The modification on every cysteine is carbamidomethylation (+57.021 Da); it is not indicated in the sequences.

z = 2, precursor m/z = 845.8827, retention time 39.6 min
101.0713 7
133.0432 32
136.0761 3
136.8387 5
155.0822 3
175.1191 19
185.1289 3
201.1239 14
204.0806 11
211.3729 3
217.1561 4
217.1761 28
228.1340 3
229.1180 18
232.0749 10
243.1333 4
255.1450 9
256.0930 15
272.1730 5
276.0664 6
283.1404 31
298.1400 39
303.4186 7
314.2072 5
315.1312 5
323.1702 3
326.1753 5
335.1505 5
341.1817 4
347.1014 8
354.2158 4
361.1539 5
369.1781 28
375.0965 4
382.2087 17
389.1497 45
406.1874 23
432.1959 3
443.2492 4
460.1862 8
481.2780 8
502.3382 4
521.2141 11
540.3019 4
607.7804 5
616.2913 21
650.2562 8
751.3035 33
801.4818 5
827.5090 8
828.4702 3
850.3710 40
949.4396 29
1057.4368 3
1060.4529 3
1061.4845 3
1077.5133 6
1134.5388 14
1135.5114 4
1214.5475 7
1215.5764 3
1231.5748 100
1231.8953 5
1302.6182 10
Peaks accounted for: y1 +R at 175.1191, y2 +C at 335.1505, y3 +A at 406.1874, y4 +D at 521.2141, y5 +E at 650.2562, y6 +T at 751.3035, y7 +V at 850.3710, y8 +V at 949.4396, y11 +PGQ at 1231.5748, y11++ at 616.2913, y12 +A at 1302.6182, b2 +ID at 229.1180, b3 +C at 389.1497, b4 +A at 460.1862, y11-NH3 at 1214.5475, y11-NH3++ at 607.7804, a2 at 201.1239, a3 at 361.1539, int PG at 155.0822, int CA-CO at 204.0806, int QV at 228.1340, int CA at 232.0749, int DC at 276.0664, int PGQ at 283.1404, int DCA at 347.1014, int PGQV at 382.2087, int PGQVV at 481.2780, imm. Q at 101.0713, imm. C(cam) at 133.0432
Candidates, best first:
  IDCAPGQVVTEDACR	firm
Elemental formula: C67H111N21O26S2 | Matched intensity: 68% | Bond coverage: 11 of 14 | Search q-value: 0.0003 | Precursor neutral mass: 1689.751 Da | Stretches of unproven order: I1-D2, P5-Q7

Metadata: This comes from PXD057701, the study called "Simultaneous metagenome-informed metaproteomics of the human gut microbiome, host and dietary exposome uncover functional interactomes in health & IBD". The study covers Homo sapiens and Mus musculus. Digestion enzyme: trypsin. The technique used to fragment the peptides was HCD.